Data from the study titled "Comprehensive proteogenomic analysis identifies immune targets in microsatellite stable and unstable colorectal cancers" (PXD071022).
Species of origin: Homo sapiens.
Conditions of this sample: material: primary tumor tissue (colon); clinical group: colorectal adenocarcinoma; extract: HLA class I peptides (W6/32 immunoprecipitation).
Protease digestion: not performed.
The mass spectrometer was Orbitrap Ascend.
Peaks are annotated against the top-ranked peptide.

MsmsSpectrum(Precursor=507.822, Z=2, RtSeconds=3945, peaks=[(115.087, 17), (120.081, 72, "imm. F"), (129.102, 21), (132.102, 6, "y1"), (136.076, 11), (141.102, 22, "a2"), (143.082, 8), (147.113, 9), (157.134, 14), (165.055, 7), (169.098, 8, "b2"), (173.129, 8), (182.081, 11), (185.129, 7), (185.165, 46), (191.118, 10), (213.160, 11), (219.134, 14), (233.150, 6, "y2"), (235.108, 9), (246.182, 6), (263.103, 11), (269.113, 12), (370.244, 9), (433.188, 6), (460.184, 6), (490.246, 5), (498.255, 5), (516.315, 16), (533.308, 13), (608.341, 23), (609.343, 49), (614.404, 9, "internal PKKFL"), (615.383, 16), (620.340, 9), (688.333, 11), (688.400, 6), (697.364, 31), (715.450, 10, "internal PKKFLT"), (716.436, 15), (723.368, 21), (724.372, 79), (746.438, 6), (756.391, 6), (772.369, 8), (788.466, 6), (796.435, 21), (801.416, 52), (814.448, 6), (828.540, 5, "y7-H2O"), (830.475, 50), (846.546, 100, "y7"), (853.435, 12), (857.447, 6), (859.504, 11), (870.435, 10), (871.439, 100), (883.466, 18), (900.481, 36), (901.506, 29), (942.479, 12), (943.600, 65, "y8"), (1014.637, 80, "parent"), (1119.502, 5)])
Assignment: APPKKFLTL 90%
Mods: none
Chemical formula: C50H83N11O11
Bonds covered: 4 of 8
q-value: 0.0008
Organism: Homo sapiens
Neutral mass: 1013.629 Da